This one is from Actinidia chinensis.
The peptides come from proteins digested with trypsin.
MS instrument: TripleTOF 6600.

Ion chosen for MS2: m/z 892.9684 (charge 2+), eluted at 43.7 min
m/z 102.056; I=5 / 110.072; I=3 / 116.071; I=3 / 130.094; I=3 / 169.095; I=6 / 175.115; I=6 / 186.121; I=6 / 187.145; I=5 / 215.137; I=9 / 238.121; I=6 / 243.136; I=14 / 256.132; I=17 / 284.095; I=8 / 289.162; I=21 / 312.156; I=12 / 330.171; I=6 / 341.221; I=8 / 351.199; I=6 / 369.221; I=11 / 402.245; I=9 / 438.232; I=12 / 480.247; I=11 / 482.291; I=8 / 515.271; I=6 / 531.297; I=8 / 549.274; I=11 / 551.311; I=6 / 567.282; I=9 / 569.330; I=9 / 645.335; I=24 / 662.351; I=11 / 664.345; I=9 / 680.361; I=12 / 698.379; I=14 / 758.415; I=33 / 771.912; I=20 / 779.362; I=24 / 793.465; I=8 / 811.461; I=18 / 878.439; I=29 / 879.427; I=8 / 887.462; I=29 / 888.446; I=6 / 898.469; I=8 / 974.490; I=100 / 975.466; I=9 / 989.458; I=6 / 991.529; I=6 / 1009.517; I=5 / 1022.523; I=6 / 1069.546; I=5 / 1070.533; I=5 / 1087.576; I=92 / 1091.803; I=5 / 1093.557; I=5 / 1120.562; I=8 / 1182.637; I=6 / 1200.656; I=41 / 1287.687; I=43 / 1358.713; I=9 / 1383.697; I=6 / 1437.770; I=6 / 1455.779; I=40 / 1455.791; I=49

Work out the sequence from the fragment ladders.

Precursor at m/z 892.9684 and 2+, hence neutral mass 1783.922 Da.

For the y series, read from the C-terminus and start from water plus a proton (19.018):
y(n) 289.162: +270.144 = possibly N + R
y(n) 402.245: +113.083 = L/I
y(n) 531.297: +129.052 = E
y(n) 645.335: +114.038 = N
y(n) 758.415: +113.080 = L/I
y(n) 887.462: +129.047 = E
y(n) 974.490: +87.028 = S
y(n) 1087.576: +113.086 = L/I
y(n) 1200.656: +113.080 = L/I
y(n) 1287.687: +87.031 = S
y(n) 1358.713: +71.026 = A
y(n) 1455.779: +97.066 = P
What is left from the last y ion to MH+: 329.15 = an open gap

b series (read from the N-terminus; start 1.007, a proton):
b2 243.136: +242.129 = possibly E + L/I, or K + N
b3 330.171: +87.035 = S
b(n) 698.379: +368.208 = an open gap
b(n) 811.461: +113.082 = L/I
b(n) 1383.697: +572.236 = an open gap

Together the steps give {242.129}SPASLLSELNEL{270.144}, with each open stretch written as its mass. Each L may be isoleucine.

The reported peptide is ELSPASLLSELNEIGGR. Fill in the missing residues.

- EL: calculated 242.127, observed 242.129
- GGR: calculated 270.144, observed 270.144
Its calculated mass is 1783.932 Da, and the precursor gives 1783.922.

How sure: 0.99
Matched peaks:
102.056	a1
169.095	int PA
215.137	a2
243.136	b2
256.132	int SPA
289.162	y3
312.156	b3-18
330.171	b3
402.245	y4
480.247	b5-18
531.297	y5
567.282	b6-18
569.330	int PASLLS
645.335	y6
680.361	b7-18
698.379	b7
758.415	y7
771.912	y15^2+
811.461	b8
887.462	y8
974.490	y9
1009.517	b10-18
1069.546	y10-18
1070.533	y10-17
1087.576	y10
1182.637	y11-18
1200.656	y11
1287.687	y12
1358.713	y13
1383.697	b13
1437.770	y14-18
1455.779	y14